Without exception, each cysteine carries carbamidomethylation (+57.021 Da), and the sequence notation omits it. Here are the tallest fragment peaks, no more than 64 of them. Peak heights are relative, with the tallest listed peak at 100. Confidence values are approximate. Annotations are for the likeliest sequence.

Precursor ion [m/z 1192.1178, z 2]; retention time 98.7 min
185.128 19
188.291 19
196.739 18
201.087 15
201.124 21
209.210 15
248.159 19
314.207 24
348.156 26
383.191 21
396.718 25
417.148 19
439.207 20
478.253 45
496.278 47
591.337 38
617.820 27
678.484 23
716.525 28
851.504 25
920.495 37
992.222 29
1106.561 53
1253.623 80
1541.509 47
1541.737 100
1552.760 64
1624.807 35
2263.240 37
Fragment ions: y2 248.159; y4 478.253; y5 591.337; y8 920.495; y10 1106.561; y11 1253.623; y14 1552.760; b2 201.124; b3 314.207; b5-H2O 496.278; internal LA 185.128; internal AE 201.087; internal AEF 348.156
Top candidate: SLLAEFVAGEIFGESELLTETK
Confidence: probable
Runners-up: none
Elemental formula: C108H171N23O37
Backbone bonds with an ion: 9 of 21
Neutral mass: 2382.221 Da

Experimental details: Sample details: organism: Treponema phagedenis; material: cell pellet. The proteins had been digested by trypsin. What were the spectra measured on? Q Exactive.